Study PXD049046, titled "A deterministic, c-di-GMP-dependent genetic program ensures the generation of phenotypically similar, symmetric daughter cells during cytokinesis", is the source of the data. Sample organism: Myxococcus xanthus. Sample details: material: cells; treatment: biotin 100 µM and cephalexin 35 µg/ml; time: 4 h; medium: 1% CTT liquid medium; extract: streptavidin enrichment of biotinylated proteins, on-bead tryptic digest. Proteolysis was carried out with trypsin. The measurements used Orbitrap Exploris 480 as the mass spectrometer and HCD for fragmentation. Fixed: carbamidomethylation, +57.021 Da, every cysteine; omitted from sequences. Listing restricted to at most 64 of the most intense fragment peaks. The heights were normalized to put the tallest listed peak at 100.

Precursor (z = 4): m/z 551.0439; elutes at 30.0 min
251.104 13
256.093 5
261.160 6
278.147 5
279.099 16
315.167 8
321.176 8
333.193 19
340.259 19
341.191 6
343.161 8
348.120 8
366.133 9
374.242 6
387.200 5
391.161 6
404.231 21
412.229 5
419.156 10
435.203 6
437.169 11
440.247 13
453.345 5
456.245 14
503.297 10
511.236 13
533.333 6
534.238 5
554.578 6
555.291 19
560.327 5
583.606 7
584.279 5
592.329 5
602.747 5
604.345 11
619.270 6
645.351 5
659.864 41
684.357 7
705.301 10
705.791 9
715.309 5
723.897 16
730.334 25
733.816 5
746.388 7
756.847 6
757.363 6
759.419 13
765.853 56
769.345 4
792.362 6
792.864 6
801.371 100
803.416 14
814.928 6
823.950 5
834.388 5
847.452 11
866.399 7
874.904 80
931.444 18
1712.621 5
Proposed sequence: LLLLFAAGSRDESLCPHSSK
Reliability: highly likely
Molecular formula: C96H157N27O30S; Precursor error: +7.0 ppm; Observed mass: 2200.146 Da; Stretches of unproven order: G8-C15, P16-H17, S18-K20
Fragment annotation: 321.18 = y3, 555.29 = y5, 278.15 = y5^2+, 730.33 = y13^2+, 765.85 = y14^2+, 801.37 = y15^2+, 874.90 = y16^2+, 583.61 = y16^3+, 931.44 = y17^2+, 340.26 = b3, 453.35 = b4, 756.85 = y14-18^2+, 792.36 = y15-18^2+, 792.86 = y15-17^2+, 866.40 = y16-17^2+, 814.93 = b15-18^2+, 261.16 = LF internal, 374.24 = LLF internal
Probable second peptide in the scan: AGDVIVEAGAPAEHVFLLAHGK (4+, m/z 551.05): 341.19 = y3, 343.16 = b4, 412.23 = y4, 456.25 = b5, 684.36 = b7